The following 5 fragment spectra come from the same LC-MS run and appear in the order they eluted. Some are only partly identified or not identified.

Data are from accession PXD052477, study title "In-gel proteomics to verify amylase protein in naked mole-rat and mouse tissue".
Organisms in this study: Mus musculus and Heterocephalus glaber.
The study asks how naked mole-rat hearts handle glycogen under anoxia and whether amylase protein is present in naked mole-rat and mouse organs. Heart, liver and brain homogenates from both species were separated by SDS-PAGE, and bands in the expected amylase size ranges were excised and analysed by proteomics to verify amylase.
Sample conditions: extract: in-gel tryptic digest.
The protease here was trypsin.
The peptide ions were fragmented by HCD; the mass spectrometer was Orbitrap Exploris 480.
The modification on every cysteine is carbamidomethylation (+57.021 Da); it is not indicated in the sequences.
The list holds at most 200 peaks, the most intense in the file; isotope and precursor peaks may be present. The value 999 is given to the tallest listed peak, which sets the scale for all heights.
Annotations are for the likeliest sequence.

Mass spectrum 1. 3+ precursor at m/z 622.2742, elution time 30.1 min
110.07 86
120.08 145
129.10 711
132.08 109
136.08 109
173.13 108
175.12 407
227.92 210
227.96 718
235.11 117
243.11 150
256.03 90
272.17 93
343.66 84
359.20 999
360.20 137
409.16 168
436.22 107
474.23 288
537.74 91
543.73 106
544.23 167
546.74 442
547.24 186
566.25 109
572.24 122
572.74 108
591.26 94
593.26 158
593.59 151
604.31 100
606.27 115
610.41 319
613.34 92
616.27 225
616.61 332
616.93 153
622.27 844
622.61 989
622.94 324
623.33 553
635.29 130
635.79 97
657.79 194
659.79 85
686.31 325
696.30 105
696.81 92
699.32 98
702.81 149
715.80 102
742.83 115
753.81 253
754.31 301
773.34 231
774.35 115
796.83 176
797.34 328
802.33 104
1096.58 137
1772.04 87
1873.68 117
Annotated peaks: 175.12 (y(1) +R) | 359.20 (y(3) +PS) | 474.23 (y(4) +D) | 686.31 (y(6) +PD) | 343.66 (y(6)^2+) | 773.34 (y(7) +S) | 657.79 (y(11)^2+) | 796.83 (y(13)^2+ +YD) | 593.26 (y(15)^3+ +GK) | 436.22 (b(4)) | 409.16 (b(7)^2+ +DLD[+37.9469]) | 546.74 (b(9)^2+ +FK) | 696.30 (b(12)^2+ +SPD) | 753.81 (b(13)^2+ +D) | 802.33 (b(14)^2+ +P) | 537.74 (b(9)-H2O^2+) | 616.27 (prec-H2O^3+) | 622.27 (prec^3+) | 120.08 (Imm-F) | 136.08 (Imm-Y) | 360.20 (y(3) isotope) | 547.24 (b(9)^2+ isotope) | 593.59 (y(15)^3+ isotope) | 616.61 (prec-H2O^3+ isotope) | 622.61 (prec^3+ isotope) | 622.94 (prec^3+ 2nd isotope) | 696.81 (b(12)^2+ isotope) | 754.31 (b(13)^2+ isotope) | 774.35 (y(7) isotope) | 797.34 (y(13)^2+ isotope)
Best candidate: SGKYDLDFKSPDDPSR plus a calcium ion in place of two protons (+37.947 Da), site not determined (confidence 0.90)
Precursor neutral mass: 1863.801 Da

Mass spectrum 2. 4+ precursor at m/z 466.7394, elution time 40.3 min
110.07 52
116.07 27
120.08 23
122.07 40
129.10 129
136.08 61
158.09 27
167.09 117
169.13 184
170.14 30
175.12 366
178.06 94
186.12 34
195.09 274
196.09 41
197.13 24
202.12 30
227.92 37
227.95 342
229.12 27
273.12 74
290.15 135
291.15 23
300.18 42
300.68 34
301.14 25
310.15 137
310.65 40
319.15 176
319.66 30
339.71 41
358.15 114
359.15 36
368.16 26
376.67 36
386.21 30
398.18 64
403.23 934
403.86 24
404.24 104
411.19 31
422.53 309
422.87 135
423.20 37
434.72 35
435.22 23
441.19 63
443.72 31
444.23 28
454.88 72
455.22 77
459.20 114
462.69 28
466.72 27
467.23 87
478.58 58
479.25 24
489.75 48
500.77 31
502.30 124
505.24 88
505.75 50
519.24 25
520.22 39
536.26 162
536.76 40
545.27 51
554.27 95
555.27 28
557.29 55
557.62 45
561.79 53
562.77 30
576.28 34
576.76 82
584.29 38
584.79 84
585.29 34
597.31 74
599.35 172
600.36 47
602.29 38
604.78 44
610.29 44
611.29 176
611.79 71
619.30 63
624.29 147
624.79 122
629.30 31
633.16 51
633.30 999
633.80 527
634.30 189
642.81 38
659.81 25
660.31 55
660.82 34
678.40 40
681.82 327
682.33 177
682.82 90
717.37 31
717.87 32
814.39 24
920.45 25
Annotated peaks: 175.12 (y(1) +R) | 290.15 (y(2) +D) | 403.23 (y(3) +L) | 202.12 (y(3)^2+) | 502.30 (y(4) +V) | 599.35 (y(5) +P) | 300.18 (y(5)^2+) | 376.67 (y(6)^2+ +D[+37.9469]) | 489.75 (y(8)^2+ +II) | 554.27 (y(9)^2+ +E) | 557.29 (y(14)^3+) | 195.09 (b(2) +GH) | 358.15 (b(3) +Y) | 459.20 (b(4) +T) | 629.30 (b(6) +IG) | 443.72 (b(8)^2+ +KE) | 633.30 (b(11)^2+ +IID[+37.9469]) | 422.53 (b(11)^3+) | 681.82 (b(12)^2+ +P) | 454.88 (b(12)^3+) | 158.09 (y(1)-NH3) | 273.12 (y(2)-NH3) | 386.21 (y(3)-NH3) | 368.16 (y(6)-NH3^2+) | 545.27 (y(9)-H2O^2+) | 441.19 (b(4)-H2O) | 434.72 (b(8)-H2O^2+) | 435.22 (b(8)-NH3^2+) | 624.29 (b(11)-H2O^2+) | 167.09 (a(2)) | 169.13 (int. PV-CO) | 186.12 (int. GK) | 197.13 (int. PV) | 229.12 (int. LD) | 110.07 (Imm-H) | 136.08 (Imm-Y) | 170.14 (int. PV-CO isotope) | 196.09 (b(2) isotope) | 291.15 (y(2) isotope) | 300.68 (y(5)^2+ isotope) | 359.15 (b(3) isotope) | 404.24 (y(3) isotope) | 422.87 (b(11)^3+ isotope) | 423.20 (b(11)^3+ 2nd isotope) | 444.23 (b(8)^2+ isotope) | 455.22 (b(12)^3+ isotope) | 600.36 (y(5) isotope) | 624.79 (b(11)-H2O^2+ isotope) | 633.80 (b(11)^2+ isotope) | 634.30 (b(11)^2+ 2nd isotope) | 682.33 (b(12)^2+ isotope) | 682.82 (b(12)^2+ 2nd isotope)
Best candidate: GHYTIGKEIIDPVLDR with a calcium ion in place of two protons (+37.947 Da); the site is not settled (confidence 0.90)
Precursor neutral mass: 1862.928 Da

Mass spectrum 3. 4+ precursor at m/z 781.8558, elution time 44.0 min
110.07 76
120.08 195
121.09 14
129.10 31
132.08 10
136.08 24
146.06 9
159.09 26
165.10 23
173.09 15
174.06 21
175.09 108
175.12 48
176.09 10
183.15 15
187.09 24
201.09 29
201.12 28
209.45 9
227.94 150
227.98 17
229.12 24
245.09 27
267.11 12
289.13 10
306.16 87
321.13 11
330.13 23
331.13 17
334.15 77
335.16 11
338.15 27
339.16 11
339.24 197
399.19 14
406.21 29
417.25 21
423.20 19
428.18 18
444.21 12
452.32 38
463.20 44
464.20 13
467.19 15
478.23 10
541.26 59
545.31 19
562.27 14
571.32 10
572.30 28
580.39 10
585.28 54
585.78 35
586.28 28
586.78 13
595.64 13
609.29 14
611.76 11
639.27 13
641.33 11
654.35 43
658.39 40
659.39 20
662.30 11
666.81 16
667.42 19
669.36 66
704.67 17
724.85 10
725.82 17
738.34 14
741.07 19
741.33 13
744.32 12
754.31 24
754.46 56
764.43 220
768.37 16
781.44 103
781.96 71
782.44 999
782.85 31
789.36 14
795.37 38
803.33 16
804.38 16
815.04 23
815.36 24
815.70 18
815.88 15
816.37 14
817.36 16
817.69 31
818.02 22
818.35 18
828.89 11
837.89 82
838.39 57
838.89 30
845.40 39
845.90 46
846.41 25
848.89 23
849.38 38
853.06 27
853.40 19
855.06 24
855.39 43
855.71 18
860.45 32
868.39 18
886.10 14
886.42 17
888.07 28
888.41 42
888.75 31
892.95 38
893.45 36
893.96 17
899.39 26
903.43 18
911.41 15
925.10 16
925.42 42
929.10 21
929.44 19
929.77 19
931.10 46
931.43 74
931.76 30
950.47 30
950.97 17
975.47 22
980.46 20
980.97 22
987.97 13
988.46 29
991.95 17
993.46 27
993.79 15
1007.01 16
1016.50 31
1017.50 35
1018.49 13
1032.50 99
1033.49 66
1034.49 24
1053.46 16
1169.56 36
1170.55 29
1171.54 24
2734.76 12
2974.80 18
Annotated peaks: 175.12 (y(1) +R) | 417.25 (y(3) +LE) | 545.31 (y(4) +Q) | 658.39 (y(5) +L) | 860.45 (y(7) +SD) | 975.47 (y(8) +D) | 1032.50 (y(9) +G) | 1169.56 (y(10) +H) | 585.28 (y(10)^2+) | 666.81 (y(11)^2+ +Y) | 789.36 (y(14)^2+ +TGS) | 837.89 (y(15)^2+ +P) | 980.46 (y(18)^2+ +GID) | 817.36 (y(22)^3+) | 855.06 (y(23)^3+ +I) | 888.07 (y(24)^3+ +V) | 931.10 (y(25)^3+ +E) | 334.15 (b(2) +FW) | 463.20 (b(3) +E) | 562.27 (b(4) +V) | 899.39 (b(7) +ISD[+21.9819]) | 611.76 (b(10)^2+ +EHG) | 725.82 (b(12)^2+ +ID) | 828.89 (y(15)-H2O^2+) | 815.88 (b(14)-H2O^2+) | 306.16 (a(2)) | 423.20 (int. HGID) | 444.21 (int. SDLQ) | 110.07 (Imm-H) | 120.08 (Imm-F) | 136.08 (Imm-Y) | 159.09 (Imm-W) | 121.09 (Imm-F isotope) | 335.16 (b(2) isotope) | 464.20 (b(3) isotope) | 659.39 (y(5) isotope) | 817.69 (y(22)^3+ isotope) | 818.02 (y(22)^3+ 2nd isotope) | 818.35 (y(22)^3+ 3rd isotope) | 838.39 (y(15)^2+ isotope) | 838.89 (y(15)^2+ 2nd isotope) | 888.41 (y(24)^3+ isotope) | 888.75 (y(24)^3+ 2nd isotope) | 931.43 (y(25)^3+ isotope) | 931.76 (y(25)^3+ 2nd isotope) | 980.97 (y(18)^2+ isotope) | 1170.55 (y(10) isotope) | 1171.54 (y(10) 2nd isotope)
Best candidate: FWEVISDEHGIDPTGSYHGDSDLQLER with a sodium ion in place of a proton (+21.982 Da) (unlocalised) (confidence 0.90)
Precursor neutral mass: 3123.394 Da

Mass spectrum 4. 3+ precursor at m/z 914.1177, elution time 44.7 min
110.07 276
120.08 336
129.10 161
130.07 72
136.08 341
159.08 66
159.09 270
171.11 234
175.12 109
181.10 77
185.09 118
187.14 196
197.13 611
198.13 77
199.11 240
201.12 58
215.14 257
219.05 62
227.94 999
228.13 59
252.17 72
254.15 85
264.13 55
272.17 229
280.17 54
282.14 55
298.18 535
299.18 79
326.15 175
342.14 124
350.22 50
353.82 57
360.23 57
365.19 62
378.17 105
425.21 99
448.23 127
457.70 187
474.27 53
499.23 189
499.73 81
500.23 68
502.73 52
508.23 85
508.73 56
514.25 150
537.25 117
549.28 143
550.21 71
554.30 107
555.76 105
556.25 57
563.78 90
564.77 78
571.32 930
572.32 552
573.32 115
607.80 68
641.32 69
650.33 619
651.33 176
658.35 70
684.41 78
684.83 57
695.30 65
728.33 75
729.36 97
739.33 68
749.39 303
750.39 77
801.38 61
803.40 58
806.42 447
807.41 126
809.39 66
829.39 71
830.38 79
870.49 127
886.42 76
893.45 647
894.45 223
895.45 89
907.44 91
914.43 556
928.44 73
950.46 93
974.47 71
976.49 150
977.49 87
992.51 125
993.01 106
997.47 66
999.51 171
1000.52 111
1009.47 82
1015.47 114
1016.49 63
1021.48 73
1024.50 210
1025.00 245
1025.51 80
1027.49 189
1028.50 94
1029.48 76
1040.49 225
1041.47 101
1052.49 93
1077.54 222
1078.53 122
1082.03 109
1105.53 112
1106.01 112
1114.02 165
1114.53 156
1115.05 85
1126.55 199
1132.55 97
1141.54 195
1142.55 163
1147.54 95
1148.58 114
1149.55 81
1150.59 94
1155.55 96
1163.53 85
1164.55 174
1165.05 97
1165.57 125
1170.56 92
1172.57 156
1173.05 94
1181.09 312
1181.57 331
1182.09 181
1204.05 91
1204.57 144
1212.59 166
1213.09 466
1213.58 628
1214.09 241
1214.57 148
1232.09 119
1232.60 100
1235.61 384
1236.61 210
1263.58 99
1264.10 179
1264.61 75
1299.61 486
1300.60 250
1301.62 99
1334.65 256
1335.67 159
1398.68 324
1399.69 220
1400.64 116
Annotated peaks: 175.12 (y(1) +R) | 448.23 (y(3) +CL) | 549.28 (y(4) +T) | 650.33 (y(5) +T) | 749.39 (y(6) +V) | 806.42 (y(7) +G) | 893.45 (y(8) +S) | 1040.49 (y(9) +M[+15.9949]) | 1141.54 (y(10) +T) | 1212.59 (y(11) +A) | 1299.61 (y(12) +S) | 1398.68 (y(13) +V) | 1114.02 (y(20)^2+) | 1164.55 (y(21)^2+ +T) | 1213.09 (y(22)^2+ +P) | 1263.58 (y(23)^2+ +T) | 215.14 (b(2) +LT) | 976.49 (y(9)-CH4SO) | 1077.54 (y(10)-CH4SO) | 1148.58 (y(11)-CH4SO) | 1235.61 (y(12)-CH4SO) | 1082.03 (y(20)-CH4SO^2+) | 1105.53 (y(20)-NH3^2+) | 1155.55 (y(21)-H2O^2+) | 1181.09 (y(22)-CH4SO^2+) | 1204.57 (y(22)-NH3^2+) | 197.13 (b(2)-H2O) | 298.18 (b(3)-H2O) | 187.14 (a(2)) | 110.07 (Imm-H) | 136.08 (Imm-Y) | 198.13 (b(2)-H2O isotope) | 299.18 (b(3)-H2O isotope) | 651.33 (y(5) isotope) | 894.45 (y(8) isotope) | 895.45 (y(8) 2nd isotope) | 977.49 (y(9)-CH4SO isotope) | 1114.53 (y(20)^2+ isotope) | 1142.55 (y(10) isotope) | 1165.05 (y(21)^2+ isotope) | 1236.61 (y(12)-CH4SO isotope) | 1300.60 (y(12) isotope) | 1399.69 (y(13) isotope)
Best candidate: LTTPTYGDLNH[+15.9949]LVSATM[+15.9949]SGVTTCLR (confidence 0.30); LTTP[+15.9949]TYGDLNHLVSATM[+15.9949]SGVTTCLR (confidence 0.25)
These differ only in where the modification sits.
Precursor neutral mass: 2739.331 Da

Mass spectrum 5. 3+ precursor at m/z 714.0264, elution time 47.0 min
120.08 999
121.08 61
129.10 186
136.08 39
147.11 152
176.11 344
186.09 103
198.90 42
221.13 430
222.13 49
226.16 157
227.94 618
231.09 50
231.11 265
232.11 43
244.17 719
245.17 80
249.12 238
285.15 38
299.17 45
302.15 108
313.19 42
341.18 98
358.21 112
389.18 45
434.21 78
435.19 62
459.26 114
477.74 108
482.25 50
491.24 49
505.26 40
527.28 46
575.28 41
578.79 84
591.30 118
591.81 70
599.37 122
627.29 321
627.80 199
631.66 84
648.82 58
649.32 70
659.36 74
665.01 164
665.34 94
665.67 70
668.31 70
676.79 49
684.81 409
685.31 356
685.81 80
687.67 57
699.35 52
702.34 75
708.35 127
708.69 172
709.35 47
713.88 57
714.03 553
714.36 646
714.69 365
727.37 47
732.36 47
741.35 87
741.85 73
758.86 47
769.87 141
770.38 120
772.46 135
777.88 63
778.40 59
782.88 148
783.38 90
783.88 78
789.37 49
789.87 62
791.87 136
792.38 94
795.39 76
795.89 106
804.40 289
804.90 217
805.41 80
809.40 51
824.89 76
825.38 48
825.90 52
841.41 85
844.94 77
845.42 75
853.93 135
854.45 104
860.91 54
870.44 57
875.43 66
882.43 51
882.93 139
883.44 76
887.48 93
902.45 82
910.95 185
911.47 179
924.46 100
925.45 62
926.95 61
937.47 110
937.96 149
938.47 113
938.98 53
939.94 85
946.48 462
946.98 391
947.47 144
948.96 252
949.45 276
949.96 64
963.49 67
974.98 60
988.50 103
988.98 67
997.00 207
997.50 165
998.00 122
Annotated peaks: 147.11 (y(1) +K) | 244.17 (y(2) +P) | 358.21 (y(3) +N) | 459.26 (y(4) +T) | 659.36 (y(6) +TV) | 772.46 (y(7) +L) | 887.48 (y(8) +D) | 804.40 (y(15)^2+) | 853.93 (y(16)^2+ +V) | 910.95 (y(17)^2+ +N) | 946.48 (y(18)^2+ +A) | 997.00 (y(19)^2+ +T) | 665.01 (y(19)^3+) | 249.12 (b(2) +FT) | 434.21 (b(4) +AN) | 129.10 (y(1)-H2O) | 226.16 (y(2)-H2O) | 341.18 (y(3)-NH3) | 795.39 (y(15)-H2O^2+) | 795.89 (y(15)-NH3^2+) | 844.94 (y(16)-H2O^2+) | 845.42 (y(16)-NH3^2+) | 902.45 (y(17)-NH3^2+) | 937.47 (y(18)-H2O^2+) | 937.96 (y(18)-NH3^2+) | 988.50 (y(19)-NH3^2+) | 231.11 (b(2)-H2O) | 302.15 (b(3)-H2O) | 221.13 (a(2)) | 708.35 (prec-NH3^3+) | 714.03 (prec^3+) | 186.09 (int. AN) | 285.15 (int. ANV) | 299.17 (int. GIQ) | 120.08 (Imm-F) | 121.08 (Imm-F isotope) | 222.13 (a(2) isotope) | 232.11 (b(2)-H2O isotope) | 245.17 (y(2) isotope) | 665.34 (y(19)^3+ isotope) | 665.67 (y(19)^3+ 2nd isotope) | 708.69 (prec-NH3^3+ isotope) | 714.36 (prec^3+ isotope) | 714.69 (prec^3+ 2nd isotope) | 804.90 (y(15)^2+ isotope) | 938.47 (y(18)-NH3^2+ isotope) | 946.98 (y(18)^2+ isotope) | 947.47 (y(18)^2+ 2nd isotope) | 997.50 (y(19)^2+ isotope) | 998.00 (y(19)^2+ 2nd isotope)
Best candidate: FTANVGIQIVGDDLTVTNPK, carrying a calcium ion in place of two protons (+37.947 Da) at an undetermined site (confidence 0.90)
Precursor neutral mass: 2139.057 Da